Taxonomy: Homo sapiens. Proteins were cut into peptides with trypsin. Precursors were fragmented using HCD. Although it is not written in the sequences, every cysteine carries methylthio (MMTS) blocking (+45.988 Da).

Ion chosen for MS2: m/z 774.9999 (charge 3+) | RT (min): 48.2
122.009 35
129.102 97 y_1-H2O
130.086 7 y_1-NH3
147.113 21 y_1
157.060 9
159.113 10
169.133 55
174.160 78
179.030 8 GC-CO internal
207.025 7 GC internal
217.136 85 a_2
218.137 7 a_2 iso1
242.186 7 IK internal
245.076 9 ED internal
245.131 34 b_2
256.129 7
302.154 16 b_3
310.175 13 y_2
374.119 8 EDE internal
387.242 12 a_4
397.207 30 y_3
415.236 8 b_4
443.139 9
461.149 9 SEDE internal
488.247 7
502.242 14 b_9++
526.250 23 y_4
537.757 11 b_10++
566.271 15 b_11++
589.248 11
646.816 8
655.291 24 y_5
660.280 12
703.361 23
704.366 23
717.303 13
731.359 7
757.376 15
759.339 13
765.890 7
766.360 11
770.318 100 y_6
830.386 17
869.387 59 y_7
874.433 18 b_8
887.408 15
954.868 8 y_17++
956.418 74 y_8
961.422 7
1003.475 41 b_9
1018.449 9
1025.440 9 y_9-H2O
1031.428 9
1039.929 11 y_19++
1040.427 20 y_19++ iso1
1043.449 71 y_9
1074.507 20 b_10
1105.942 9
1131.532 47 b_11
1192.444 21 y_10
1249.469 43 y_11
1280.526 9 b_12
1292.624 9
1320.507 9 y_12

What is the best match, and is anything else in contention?
LMGIKSEDEAGCSSVDEESYK 0.99